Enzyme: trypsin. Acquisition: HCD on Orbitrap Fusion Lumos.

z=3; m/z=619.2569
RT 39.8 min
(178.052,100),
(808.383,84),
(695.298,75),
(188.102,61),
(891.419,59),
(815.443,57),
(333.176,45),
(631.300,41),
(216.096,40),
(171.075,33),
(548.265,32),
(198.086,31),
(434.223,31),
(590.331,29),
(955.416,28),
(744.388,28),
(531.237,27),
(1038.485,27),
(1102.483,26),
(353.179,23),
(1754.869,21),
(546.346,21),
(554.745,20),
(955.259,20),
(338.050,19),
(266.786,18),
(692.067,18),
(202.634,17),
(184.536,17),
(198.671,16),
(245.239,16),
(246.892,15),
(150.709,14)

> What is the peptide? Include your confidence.
NTYGTGC[+57.0215]FM[+15.9949]LM[+15.9949]NTGEK (prob. 0.99)

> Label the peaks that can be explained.
808.383: y7 | 695.298: y6 | 188.102: a2 | 891.419: y8-CH4SO | 333.176: y3 | 631.300: y6-CH4SO | 216.096: b2 | 548.265: y5 | 198.086: b2-H2O | 434.223: y4 | 955.416: y8 | 744.388: y7-CH4SO | 531.237: y5-NH3 | 1038.485: y9-CH4SO | 1102.483: y9